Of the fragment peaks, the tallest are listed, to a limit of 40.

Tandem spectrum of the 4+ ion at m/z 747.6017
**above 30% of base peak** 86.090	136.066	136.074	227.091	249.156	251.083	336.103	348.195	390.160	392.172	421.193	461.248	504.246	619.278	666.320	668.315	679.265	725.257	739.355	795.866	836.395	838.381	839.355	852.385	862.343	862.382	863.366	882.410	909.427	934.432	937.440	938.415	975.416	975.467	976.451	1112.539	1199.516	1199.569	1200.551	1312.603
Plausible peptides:
1. YGDIPEYVLAYIDYLSHLNEDNNTR - 0.90
Modified residues: none
Matched intensity: 25%
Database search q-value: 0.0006
From protein: Cleavage stimulation factor subunit 3 (CSTF3, Q12996)
Protein positions: 440-464
Protein's organism: Homo sapiens
Measured neutral mass: 2986.378 Da
Residues whose order the peaks leave open: Y1-V8, L9-I12, D13-Y14, S16-H17, L18-E20, N22-R25
What each peak is: y4 (504.246); y5 +D (619.278); y8 +LNE (975.467); y10 +SH (1199.516); y11 +L (1312.603); y13^2+ +DY (795.866); b8 (937.440); imm. Y (136.074)

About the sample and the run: The sample was prepared from Homo sapiens. The sample: strain: induced pluripotent stem cell line 606A1, passage 46; material: cell lysate. The enzyme used for digestion was trypsin. The measurements were made on TripleTOF 5600.